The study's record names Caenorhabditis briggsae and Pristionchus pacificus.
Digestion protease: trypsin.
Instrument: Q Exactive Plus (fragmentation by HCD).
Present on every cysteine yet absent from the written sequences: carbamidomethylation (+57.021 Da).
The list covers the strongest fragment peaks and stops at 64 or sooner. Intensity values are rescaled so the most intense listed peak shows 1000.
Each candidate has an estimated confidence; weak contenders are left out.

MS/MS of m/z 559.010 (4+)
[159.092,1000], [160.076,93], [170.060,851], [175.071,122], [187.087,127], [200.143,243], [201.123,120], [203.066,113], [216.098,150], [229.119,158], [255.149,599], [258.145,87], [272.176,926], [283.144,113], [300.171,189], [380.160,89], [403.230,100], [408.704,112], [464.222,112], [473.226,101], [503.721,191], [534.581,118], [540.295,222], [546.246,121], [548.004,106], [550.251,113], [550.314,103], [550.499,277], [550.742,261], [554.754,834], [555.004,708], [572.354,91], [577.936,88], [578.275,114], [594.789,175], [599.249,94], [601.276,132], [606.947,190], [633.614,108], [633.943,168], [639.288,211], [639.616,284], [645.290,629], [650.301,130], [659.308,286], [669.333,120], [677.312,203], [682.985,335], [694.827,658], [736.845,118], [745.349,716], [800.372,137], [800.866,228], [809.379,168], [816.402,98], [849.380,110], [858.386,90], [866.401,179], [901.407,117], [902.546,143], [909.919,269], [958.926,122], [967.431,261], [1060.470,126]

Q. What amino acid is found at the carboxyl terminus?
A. Lysine, i.e. K.

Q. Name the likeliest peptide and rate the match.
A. {"WLDSNQTAEKDEFEHQQK": 0.99}

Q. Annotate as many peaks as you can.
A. y3 +QQK at 403.23; y4 +H at 540.30; y5 +E at 669.33; y6 +F at 816.40; y6++ at 408.70; y7++ +E at 473.23; y8 +D at 1060.47; y9++ +K at 594.79; y10++ +E at 659.31; y11++ +A at 694.83; y12++ +T at 745.35; y13++ +Q at 809.38; y14++ +N at 866.40; y14+++ at 577.94; y15++ +S at 909.92; y15+++ at 606.95; y16++ +D at 967.43; y16+++ at 645.29; y17+++ +L at 682.99; b2 +WL at 300.17; y2-NH3 at 258.15; y7-H2O++ at 464.22; y10-H2O++ at 650.30; y13-H2O++ at 800.37; y13-NH3++ at 800.87; y15-NH3++ at 901.41; y16-NH3++ at 958.93; b5-NH3 at 599.25; b10-H2O++ at 578.28; a2 at 272.18; p-NH3++++ at 554.75; int. DS-CO at 175.07; int. LD-CO at 201.12; int. DS at 203.07; int. LD at 229.12; immonium W at 159.09; p-NH3++++ M+1 at 555.00

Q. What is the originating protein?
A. Uncharacterized protein (WBGene00304912, A0A8R1Z8F5, Pristionchus pacificus), residues 581 to 598; it is shared, with other genes numbering 1.

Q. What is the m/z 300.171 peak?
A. It is b2 at m/z 300.171: the first 2 residues (WL), charge 1+.

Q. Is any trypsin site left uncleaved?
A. The count is 1, after K10.

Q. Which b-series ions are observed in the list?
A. b2.